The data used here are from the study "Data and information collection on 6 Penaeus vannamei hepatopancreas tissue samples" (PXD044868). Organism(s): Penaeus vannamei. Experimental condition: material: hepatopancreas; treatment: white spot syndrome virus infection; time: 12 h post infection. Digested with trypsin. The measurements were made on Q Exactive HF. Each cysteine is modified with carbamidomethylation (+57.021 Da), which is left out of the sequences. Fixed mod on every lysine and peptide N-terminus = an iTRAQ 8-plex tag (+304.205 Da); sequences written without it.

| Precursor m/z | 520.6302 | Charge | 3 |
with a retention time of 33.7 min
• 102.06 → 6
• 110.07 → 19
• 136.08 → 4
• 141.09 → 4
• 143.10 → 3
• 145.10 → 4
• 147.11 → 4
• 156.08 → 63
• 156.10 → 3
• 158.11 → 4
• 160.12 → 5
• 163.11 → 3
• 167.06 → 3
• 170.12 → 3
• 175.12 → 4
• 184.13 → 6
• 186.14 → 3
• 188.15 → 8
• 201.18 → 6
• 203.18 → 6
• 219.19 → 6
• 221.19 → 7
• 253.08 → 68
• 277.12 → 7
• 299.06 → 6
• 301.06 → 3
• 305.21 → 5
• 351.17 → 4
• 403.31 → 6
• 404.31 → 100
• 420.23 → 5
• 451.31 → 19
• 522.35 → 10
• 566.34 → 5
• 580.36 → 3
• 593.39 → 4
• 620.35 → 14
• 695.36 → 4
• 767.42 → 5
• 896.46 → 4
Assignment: DTVFEAAAK, probable, 90%
Modified residues: only the fixed ones | Chemical formula: C56[13C]14H114N16[15N]2O21 | Precursor mass error: -8.2 ppm | Matched intensity: 16% | Bond coverage: 7 of 8 | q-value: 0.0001 | Source protein: Aminopeptidase NAALADL1 (C7M84_003070, A0A423TP75) | Position in protein: 449-457 | Taxon: Penaeus vannamei | Observed mass: 1558.869 Da | Cleavage: one end was not made by the enzyme | Stretches of unproven order: T2-V3
Annotation: 102.06 (Imm-E), 305.21 (cleaved tag), 420.23 (b1), 451.31 (y1), 522.35 (y2), 593.39 (y3), 620.35 (b3), 767.42 (b4), 896.46 (b5)